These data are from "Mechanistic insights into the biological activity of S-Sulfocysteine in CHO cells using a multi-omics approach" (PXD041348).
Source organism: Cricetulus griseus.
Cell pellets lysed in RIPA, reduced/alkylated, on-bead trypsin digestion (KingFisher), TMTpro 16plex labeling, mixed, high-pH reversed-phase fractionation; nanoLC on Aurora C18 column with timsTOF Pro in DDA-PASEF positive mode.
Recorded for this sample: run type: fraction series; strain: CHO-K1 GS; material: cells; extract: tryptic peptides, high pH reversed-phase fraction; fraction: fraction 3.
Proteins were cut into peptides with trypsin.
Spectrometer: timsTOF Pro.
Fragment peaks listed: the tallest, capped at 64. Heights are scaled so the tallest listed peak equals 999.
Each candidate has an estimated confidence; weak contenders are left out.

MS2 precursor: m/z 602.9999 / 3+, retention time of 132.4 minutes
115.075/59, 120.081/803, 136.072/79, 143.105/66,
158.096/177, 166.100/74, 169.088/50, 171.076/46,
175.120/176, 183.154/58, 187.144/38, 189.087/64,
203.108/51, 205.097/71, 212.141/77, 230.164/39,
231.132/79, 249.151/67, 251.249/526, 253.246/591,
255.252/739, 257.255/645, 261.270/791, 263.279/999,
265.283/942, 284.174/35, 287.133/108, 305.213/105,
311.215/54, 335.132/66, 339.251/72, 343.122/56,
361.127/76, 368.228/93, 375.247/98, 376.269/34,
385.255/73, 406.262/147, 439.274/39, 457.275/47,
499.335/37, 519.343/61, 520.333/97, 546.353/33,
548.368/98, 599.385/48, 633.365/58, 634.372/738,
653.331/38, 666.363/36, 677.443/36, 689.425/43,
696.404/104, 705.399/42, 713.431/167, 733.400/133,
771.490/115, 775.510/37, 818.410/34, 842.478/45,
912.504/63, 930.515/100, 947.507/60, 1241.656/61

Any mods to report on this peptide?
Yes - a TMTpro tag on the N-terminus.

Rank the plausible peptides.
(tmtpro)-TLDPFSENTIPLR
Reliability: very strong
Could also be: -

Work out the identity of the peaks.
120.08 immonium F; 175.12 y1; 305.21 intact tag; 368.23 y3-NH3; 385.26 y3; 406.26 b1; 519.34 b2; 599.39 y5; 634.37 b3; 696.40 y6-NH3; 713.43 y6; 842.48 y7; 947.51 b6-H2O

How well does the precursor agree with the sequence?
The deviation from the calculated m/z of 603.0022 is -3.8 ppm.

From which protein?
Protein-glutamine gamma-glutamyltransferase 2 (Tgm2, G3GXZ0), residues 532 to 544.

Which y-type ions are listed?
y1, y3, y5, y6 and y7.

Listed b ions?
b1, b2 and b3.